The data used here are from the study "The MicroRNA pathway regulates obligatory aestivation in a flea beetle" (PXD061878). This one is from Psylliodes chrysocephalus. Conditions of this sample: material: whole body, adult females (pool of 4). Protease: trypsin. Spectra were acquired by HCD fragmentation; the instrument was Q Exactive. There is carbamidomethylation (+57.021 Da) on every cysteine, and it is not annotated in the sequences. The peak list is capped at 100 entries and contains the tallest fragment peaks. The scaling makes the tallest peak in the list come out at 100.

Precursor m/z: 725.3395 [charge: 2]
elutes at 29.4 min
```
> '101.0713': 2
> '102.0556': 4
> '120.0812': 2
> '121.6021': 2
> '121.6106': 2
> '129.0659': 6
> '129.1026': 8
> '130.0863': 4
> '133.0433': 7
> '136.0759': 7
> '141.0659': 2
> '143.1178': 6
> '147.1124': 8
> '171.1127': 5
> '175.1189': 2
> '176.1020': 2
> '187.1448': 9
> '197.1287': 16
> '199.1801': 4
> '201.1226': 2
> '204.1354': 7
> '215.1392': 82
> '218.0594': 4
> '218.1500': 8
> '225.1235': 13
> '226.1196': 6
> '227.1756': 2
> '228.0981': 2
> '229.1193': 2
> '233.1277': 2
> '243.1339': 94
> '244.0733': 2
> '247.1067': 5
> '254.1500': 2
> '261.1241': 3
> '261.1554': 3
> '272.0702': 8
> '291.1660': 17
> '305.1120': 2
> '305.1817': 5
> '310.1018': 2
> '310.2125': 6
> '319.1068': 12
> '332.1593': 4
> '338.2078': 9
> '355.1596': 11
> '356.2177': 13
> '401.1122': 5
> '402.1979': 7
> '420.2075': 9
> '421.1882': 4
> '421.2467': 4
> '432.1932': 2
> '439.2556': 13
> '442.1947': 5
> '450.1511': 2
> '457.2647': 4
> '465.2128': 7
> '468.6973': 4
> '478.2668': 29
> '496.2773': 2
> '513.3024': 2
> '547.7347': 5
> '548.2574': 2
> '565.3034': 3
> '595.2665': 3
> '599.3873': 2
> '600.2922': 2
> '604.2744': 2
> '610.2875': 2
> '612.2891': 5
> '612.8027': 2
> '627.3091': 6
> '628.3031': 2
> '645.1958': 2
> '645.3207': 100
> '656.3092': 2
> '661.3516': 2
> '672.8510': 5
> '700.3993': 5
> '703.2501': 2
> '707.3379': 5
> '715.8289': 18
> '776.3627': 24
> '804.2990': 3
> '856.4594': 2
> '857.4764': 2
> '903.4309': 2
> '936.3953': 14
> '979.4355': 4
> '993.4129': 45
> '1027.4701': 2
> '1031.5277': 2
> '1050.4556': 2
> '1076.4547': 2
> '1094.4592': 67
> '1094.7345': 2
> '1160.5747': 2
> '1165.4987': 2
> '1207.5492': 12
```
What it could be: unknown